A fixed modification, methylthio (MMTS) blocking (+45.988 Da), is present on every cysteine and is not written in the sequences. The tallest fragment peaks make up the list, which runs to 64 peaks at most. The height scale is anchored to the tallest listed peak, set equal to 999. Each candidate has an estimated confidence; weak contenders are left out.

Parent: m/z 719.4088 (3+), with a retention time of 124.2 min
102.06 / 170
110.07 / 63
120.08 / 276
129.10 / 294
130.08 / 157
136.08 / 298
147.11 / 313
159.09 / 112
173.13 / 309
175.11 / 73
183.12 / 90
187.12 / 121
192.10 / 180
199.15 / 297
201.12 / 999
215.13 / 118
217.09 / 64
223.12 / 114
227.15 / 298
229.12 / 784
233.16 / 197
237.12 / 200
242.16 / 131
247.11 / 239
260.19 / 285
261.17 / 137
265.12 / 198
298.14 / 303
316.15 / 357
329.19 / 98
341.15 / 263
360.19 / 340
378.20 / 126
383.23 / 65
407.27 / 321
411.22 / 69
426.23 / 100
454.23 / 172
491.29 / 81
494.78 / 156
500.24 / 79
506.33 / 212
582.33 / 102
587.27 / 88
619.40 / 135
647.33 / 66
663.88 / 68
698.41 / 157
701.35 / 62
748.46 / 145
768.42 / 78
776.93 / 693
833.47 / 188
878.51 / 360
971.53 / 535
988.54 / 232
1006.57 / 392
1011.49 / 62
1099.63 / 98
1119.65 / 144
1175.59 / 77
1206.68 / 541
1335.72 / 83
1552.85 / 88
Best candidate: YTIIIPENLKPQMNIQIK (very high)
Modified residues: none
Chemical formula: C99H166N24O27S
Calculated monoisotopic mass: 2155.2075 Da
Error: -1.4 ppm
Share of listed intensity explained: 32%
Backbone bonds with an ion: 9 of 17
From protein: Cytoplasmic aconitate hydratase (ACO1, Q90875)
Residues: 835-852
Precursor neutral mass: 2155.205 Da
Peak identities: [(136.08, "Y immonium"), (147.11, "y(1)"), (237.12, "a(2)"), (247.11, "b(2)-H2O"), (260.19, "y(2)"), (265.12, "b(2)"), (341.15, "internal PEN"), (360.19, "b(3)-H2O"), (378.20, "b(3)"), (454.23, "internal IPEN"), (491.29, "b(4)"), (582.33, "internal PENLK"), (663.88, "y(11)^2"), (768.42, "y(13)-NH3^2"), (776.93, "y(13)^2"), (833.47, "y(14)^2"), (971.53, "y(8)"), (1099.63, "y(9)"), (1552.85, "y(13)")]

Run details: The sample analysed here came from Gallus gallus. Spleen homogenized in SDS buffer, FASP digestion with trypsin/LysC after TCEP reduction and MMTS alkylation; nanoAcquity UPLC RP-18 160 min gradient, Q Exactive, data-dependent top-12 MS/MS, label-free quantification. Experimental condition: strain: specific-pathogen-free White Leghorn; material: spleen; time: 4 days post-infection. Digestion: trypsin. The experiment used Q Exactive as its mass spectrometer.